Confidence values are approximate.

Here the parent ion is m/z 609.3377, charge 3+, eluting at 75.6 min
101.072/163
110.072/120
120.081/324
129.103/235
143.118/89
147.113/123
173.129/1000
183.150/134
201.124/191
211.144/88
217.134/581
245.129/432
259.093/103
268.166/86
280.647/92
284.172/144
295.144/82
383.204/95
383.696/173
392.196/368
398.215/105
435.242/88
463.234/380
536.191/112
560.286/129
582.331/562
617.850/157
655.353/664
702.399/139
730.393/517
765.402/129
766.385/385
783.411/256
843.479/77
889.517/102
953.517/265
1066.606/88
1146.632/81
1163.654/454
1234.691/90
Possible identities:
  SLPFFAPLGLQGSINHK, confident, 99%
Molecular formula: C86H132N22O22 | Calculated mass: 1824.9887 Da | Error: +1.4 ppm | Intensity explained: 86% | Protein match: Gasdermin-A (GSDMA, Q96QA5) | Location: 176-192 | Taxon: Homo sapiens | Neutral mass: 1824.991 Da | Termini: one end was not made by the enzyme
Ion assignments:
147.113,y1 +K
284.172,y2 +H
398.215,y3 +N
655.353,y6 +GSI
783.411,y7 +Q
953.517,y9 +GL
1066.606,y10 +L
1163.654,y11 +P
582.331,y11++
1234.691,y12 +A
617.850,y12++
201.124,b2 +SL
129.103,y1-H2O
765.402,y7-H2O
766.385,y7-NH3
383.204,y7-H2O++
383.696,y7-NH3++
1146.632,y11-NH3
173.129,a2
183.150,int(LP-CO)
211.144,int(LP)
217.134,int(PF-CO)
245.129,int(PF)
268.166,int(PLG)
295.144,int(FF)
392.196,int(PFF)
463.234,int(PFFA)
560.286,int(PFFAP)
101.072,Imm-Q
110.072,Imm-H
120.081,Imm-F

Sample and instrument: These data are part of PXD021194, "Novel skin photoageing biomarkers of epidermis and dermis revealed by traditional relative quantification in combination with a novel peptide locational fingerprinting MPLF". The sample analysed here came from Homo sapiens. Conditions of this sample: material: skin epidermis. The proteins were cleaved with trypsin. For these measurements the instrument was Q Exactive and fragmentation was done by HCD.